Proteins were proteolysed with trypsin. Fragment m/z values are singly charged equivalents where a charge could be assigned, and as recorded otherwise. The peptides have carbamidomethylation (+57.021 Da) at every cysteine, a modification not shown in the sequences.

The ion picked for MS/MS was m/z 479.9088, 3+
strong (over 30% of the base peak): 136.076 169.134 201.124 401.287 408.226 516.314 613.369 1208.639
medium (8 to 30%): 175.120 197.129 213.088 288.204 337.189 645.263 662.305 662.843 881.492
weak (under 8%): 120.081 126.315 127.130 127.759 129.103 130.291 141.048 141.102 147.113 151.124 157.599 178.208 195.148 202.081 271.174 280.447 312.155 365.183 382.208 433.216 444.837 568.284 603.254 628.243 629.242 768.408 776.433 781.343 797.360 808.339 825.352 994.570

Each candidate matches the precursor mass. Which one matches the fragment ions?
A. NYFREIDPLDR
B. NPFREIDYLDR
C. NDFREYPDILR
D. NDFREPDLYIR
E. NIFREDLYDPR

It's C: NDFREYPDILR. Matched fragment ions of the b and y series: 1 for A, 1 for B, 8 for C, 4 for D and 1 for E.

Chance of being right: 99%
Labelled peaks: 613.369: y5; 1208.639: y9; 516.314: y4; 136.076: imm. Y; 401.287: y3; 175.120: y1; 645.263: b5-NH3; 288.204: y2; 213.088: int PD; 797.360: a6; 120.081: imm. F; 808.339: b6-NH3; 825.352: b6; 202.081: a2; 776.433: y6; 271.174: y2-NH3